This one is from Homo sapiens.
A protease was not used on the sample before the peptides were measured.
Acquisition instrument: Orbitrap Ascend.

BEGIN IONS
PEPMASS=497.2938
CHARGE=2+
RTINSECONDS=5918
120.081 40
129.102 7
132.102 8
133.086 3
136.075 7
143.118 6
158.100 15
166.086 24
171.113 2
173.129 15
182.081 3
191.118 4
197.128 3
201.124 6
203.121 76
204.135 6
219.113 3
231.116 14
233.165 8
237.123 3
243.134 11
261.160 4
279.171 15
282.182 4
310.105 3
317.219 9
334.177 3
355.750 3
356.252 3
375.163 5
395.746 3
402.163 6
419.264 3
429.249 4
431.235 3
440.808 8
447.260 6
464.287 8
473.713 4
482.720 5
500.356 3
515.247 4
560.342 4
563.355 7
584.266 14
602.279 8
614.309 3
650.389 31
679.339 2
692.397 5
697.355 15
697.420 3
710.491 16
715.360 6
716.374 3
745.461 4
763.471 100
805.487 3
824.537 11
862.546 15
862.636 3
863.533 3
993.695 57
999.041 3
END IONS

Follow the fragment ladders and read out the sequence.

The neutral mass calculated from the precursor m/z 497.2938 and charge 2+ is 992.573 Da.

y series, read from the C-terminus, starting from water plus a proton (19.018):
y2 204.135: +185.117 = a gap, perhaps G + K
y3 317.219: +113.084 = L/I
y4 464.287: +147.068 = F
y5 563.355: +99.068 = V
y6 650.389: +87.034 = S
y7 763.471: +113.082 = L/I
y8 862.546: +99.075 = V
The last y ion falls 131.03 short of MH+, which corresponds to M

With a proton (1.007) as the starting point, the b ladder from the N-terminus reads:
b2 231.116: +230.109 = a gap, perhaps E + T, or M + V
b4 431.235: +200.119 = a gap, perhaps L/I + S, or T + V

That gives MVLSVFL{185.117}; these steps do not settle the rest. L is written for L/I.

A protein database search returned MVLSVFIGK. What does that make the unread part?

185.117: GK, 185.116 by calculation
Calculated mass 992.573 Da; observed 992.573 Da.

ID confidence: 0.99
Explained peaks: 120.081 is immonium F, 129.102 is y1-H2O, 143.118 is internal-IG-CO, 171.113 is internal-IG, 173.129 is internal-LS-CO, 201.124 is internal-LS, 203.121 is a2, 204.135 is y2, 231.116 is b2, 233.165 is internal-FI-CO, 261.160 is internal-FI, 282.182 is y5(2+), 317.219 is y3, 334.177 is internal-SVF, 431.235 is b4, 447.260 is y4-NH3, 464.287 is y4, 563.355 is y5, 650.389 is y6, 745.461 is y7-H2O, 763.471 is y7, 862.546 is y8